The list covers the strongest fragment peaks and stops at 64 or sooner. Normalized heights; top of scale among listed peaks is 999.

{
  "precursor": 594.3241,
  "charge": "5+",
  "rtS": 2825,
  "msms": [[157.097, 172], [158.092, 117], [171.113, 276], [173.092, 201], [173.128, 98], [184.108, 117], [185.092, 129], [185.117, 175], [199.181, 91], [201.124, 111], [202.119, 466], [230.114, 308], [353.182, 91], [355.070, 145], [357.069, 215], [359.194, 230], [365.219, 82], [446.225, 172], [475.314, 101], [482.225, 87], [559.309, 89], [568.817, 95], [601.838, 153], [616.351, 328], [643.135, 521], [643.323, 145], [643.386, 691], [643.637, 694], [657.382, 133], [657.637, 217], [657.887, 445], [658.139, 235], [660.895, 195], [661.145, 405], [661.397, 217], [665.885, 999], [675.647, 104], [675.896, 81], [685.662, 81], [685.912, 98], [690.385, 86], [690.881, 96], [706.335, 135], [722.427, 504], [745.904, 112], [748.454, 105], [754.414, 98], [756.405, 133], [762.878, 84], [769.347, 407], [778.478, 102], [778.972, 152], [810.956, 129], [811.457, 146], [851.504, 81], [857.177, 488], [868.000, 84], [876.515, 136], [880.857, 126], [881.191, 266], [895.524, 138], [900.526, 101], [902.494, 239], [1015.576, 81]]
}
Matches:
  TGHSGTLDPKVTGC[+57.0215]LIVC[+57.0215]IDRATRLVK: 0.60
  anything else: 0.40
Observed mass: 2966.584 Da
Peak identities:
mz,ion
665.885,y11^2
722.427,y12^2
769.347,b8
616.351,y10^2
359.194,internal SGTL
778.972,y13^2
643.323,internal PKVTGC[+57.0215]
706.335,b14^2
762.878,b15^2

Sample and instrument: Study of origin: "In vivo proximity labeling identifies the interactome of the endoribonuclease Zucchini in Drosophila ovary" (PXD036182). Sample: Drosophila melanogaster. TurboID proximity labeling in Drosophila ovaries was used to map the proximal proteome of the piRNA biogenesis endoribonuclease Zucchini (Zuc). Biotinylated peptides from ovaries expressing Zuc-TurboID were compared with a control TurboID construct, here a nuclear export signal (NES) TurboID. Conditions of this sample: material: ovary; genotype: transgenic Zucchini-TurboID; treatment: bait: Zucchini-TurboID; extract: streptavidin-enriched biotinylated peptides. Proteolytic enzyme: trypsin. Mass spectrometer: Orbitrap Eclipse. Fragmentation method: HCD.